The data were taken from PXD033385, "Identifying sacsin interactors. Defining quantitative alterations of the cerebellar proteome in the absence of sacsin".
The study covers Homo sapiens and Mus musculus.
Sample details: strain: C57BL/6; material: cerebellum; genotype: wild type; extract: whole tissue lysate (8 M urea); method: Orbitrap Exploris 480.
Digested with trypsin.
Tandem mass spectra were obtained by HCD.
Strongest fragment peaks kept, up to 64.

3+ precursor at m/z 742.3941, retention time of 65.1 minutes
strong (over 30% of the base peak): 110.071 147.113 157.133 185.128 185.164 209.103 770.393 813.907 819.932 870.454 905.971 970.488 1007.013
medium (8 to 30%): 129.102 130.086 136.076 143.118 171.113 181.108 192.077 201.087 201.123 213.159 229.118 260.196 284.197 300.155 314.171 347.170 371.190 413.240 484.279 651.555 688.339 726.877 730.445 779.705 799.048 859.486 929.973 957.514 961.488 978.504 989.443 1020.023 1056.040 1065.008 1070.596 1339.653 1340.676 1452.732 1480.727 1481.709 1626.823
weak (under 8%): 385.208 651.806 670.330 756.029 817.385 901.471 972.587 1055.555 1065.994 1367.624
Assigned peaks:
m/z 136.076: Y immonium
m/z 185.164: a2
m/z 213.159: b2
m/z 284.197: int ALV
m/z 300.155: y5-H2O(2+)
m/z 314.171: int AEL
m/z 385.208: int LVGD
m/z 670.330: y6-H2O
m/z 688.339: y6
m/z 817.385: y7
m/z 819.932: y15(2+)
m/z 901.471: y16(2+)
m/z 929.973: y17(2+)
m/z 978.504: y18(2+)
m/z 989.443: y9
m/z 1007.013: y19(2+)
Plausible peptides:
- VIGPGYPIRALVGDEAELPCR (90%)
Formula: C99H161N27O29S
Precursor mass error: -3.1 ppm
Intensity explained: 26%
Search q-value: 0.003
Protein: Myelin-oligodendrocyte glycoprotein (Mog, Q61885)
Species: Mus musculus